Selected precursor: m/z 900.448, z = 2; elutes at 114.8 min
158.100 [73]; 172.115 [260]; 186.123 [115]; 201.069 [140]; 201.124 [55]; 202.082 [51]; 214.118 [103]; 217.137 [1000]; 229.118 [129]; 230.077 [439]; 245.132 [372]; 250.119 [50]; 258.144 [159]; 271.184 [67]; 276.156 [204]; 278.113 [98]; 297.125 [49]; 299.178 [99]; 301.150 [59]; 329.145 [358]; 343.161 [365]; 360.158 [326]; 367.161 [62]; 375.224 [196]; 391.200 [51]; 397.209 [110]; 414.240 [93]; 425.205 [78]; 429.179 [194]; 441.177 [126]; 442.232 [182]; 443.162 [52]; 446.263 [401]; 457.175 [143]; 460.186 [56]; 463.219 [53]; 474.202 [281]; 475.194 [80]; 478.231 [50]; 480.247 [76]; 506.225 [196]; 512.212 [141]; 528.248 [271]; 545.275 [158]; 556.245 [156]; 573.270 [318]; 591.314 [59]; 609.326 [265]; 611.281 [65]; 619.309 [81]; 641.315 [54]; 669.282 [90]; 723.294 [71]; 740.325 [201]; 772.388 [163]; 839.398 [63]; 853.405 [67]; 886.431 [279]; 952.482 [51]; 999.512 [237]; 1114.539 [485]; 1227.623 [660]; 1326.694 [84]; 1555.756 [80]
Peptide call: MLDNVIDINYYAVEK
Confidence: 99%
Mods: none
Elemental formula: C81H126N18O26S
Calculated monoisotopic mass: 1798.8811 Da
Share of listed intensity explained: 77%
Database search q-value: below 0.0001
Source protein: Ribonucleoside-diphosphate reductase (nrdA, Q1LIR6)
Residues: 641-655
Order not fixed by the main ion series: M1-L2, E14-K15
Matched peaks:
m/z 186.123: int(NV-CO)
m/z 201.124: int(LD-CO)
m/z 202.082: int(DN-CO)
m/z 214.118: int(NV)
m/z 217.137: a2
m/z 229.118: int(LD)
m/z 230.077: int(DN)
m/z 245.132: b2
m/z 250.119: int(NY-CO)
m/z 258.144: y2-H2O
m/z 276.156: y2
m/z 278.113: int(NY)
m/z 329.145: int(DNV)
m/z 343.161: int(LDN)
m/z 360.158: b3
m/z 375.224: y3
m/z 391.200: int(INY)
m/z 441.177: int(NYY)
m/z 442.232: int(LDNV)
m/z 446.263: y4
m/z 457.175: b4-NH3
m/z 463.219: int(YAVE)
m/z 474.202: b4
m/z 506.225: int(DINY)
m/z 512.212: int(NYYA)
m/z 545.275: a5
m/z 556.245: b5-NH3
m/z 573.270: b5
m/z 591.314: y5-H2O
m/z 609.326: y5
m/z 772.388: y6
m/z 886.431: y7
m/z 999.512: y8
m/z 1114.539: y9
m/z 1227.623: y10
m/z 1326.694: y11
m/z 1555.756: y13

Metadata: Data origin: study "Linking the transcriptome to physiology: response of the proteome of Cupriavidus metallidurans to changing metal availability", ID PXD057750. Sample: Cupriavidus metallidurans CH34. The sample: medium: Tris-buffered mineral salt medium with sodium gluconate. The enzyme used for digestion was trypsin. Which instrument and fragmentation? Orbitrap Exploris 480 and HCD.